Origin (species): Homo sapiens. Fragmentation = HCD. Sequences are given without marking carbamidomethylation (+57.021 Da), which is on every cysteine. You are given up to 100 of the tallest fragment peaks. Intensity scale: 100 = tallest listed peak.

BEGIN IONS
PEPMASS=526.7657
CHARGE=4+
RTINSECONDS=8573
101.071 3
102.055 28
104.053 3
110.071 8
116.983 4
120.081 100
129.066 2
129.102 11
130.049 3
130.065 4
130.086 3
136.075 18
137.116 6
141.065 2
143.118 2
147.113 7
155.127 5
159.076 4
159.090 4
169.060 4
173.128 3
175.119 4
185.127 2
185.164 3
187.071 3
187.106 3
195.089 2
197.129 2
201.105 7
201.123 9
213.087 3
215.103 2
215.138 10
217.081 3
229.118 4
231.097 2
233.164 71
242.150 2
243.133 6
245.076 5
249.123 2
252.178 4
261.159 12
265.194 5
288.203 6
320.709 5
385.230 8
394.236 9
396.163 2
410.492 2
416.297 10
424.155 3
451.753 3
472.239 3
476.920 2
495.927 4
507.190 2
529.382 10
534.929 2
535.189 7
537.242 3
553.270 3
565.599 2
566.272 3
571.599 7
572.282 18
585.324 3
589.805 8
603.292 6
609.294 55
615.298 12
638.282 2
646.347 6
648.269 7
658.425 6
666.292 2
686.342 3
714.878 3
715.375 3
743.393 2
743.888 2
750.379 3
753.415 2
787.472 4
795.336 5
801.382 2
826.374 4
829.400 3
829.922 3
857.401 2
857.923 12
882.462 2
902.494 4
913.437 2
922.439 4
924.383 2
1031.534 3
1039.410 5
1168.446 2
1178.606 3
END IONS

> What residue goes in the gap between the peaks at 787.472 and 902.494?
A residue mass of 115.027, that of aspartate (D), matches the observed gap of 115.022.

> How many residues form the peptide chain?
The peptide has 18 residues.

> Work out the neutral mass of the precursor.
In daltons, 2103.034, from (m/z − 1.00728) × 4.

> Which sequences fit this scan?
FIEGGDGHLFEDEEIKRL
Estimated confidence: 0.99

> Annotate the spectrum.
102.055 -> imm(E) | 110.071 -> imm(H) | 120.081 -> imm(F) | 159.076 -> int. EG-CO | 169.060 -> int. EG-H2O | 187.071 -> int. EG | 195.089 -> int. GH | 215.138 -> int. IE-CO | 217.081 -> int. ED-CO | 233.164 -> a2 | 243.133 -> int. IE | 245.076 -> int. ED | 261.159 -> b2 | 265.194 -> y4^2 | 288.203 -> y2 | 320.709 -> y5-H2O^2 | 385.230 -> y6-H2O^2 | 394.236 -> y6^2 | 416.297 -> y3 | 451.753 -> y7^2 | 476.920 -> y11^3 | 495.927 -> y12^3 | 529.382 -> y4 | 572.282 -> y15^3 | 589.805 -> y9^2 | 615.298 -> y16^3 | 646.347 -> y10^2 | 658.425 -> y5 | 714.878 -> y11^2 | 715.375 -> y11^2 iso1 | 743.393 -> y12^2 | 743.888 -> y12^2 iso1 | 787.472 -> y6 | 795.336 -> b8-H2O | 857.923 -> y15^2 | 902.494 -> y7 | 913.437 -> y16-H2O^2 | 922.439 -> y16^2 | 1031.534 -> y8 | 1178.606 -> y9

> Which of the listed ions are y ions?
y2, y3, y4, y5, y6, y7, y8, y9, y10, y11, y12, y15 and y16.